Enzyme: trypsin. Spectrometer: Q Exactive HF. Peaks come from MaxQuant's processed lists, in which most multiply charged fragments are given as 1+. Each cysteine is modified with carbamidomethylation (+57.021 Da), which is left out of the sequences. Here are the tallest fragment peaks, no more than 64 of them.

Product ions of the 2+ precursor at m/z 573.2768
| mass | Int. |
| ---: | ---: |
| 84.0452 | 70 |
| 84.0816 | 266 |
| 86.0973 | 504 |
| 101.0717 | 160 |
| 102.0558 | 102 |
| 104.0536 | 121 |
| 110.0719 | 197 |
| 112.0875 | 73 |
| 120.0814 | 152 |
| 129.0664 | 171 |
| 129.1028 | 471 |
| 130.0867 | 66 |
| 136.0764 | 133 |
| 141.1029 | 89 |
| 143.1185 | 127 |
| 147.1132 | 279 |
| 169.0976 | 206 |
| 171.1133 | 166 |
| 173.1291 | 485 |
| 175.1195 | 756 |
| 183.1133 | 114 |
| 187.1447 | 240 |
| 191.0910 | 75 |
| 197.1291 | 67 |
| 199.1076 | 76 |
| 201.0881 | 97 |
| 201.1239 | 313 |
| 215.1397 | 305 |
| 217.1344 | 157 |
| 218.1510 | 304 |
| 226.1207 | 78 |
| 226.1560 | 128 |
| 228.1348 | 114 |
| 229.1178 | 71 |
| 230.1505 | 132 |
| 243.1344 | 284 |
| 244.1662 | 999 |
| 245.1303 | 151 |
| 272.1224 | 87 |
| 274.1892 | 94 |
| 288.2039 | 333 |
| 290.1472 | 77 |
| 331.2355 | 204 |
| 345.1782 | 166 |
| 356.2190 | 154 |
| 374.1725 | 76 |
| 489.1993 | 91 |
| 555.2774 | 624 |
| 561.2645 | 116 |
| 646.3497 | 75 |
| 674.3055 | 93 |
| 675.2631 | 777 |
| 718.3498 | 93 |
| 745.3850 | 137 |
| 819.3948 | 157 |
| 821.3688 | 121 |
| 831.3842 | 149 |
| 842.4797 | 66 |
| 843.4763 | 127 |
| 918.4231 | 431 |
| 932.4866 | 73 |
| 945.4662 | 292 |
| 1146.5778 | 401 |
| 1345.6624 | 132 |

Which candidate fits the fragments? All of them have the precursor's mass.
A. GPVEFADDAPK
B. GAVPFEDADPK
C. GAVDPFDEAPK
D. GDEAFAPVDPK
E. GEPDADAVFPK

Answer: B
Matched b and y ions per candidate: 2 for A, 7 for B, 5 for C, 2 for D and 2 for E.

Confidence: 99%
Assigned peaks: 84.0452 (imm. E-H2O) | 84.0816 (imm. K-NH3) | 101.0717 (a2) | 102.0558 (imm. E) | 120.0814 (imm. F) | 129.0664 (b2) | 129.1028 (y1-H2O) | 130.0867 (y1-NH3) | 147.1132 (y1) | 226.1560 (y2-H2O) | 228.1348 (b3) | 244.1662 (y2) | 674.3055 (y6) | 821.3688 (y7) | 918.4231 (y8)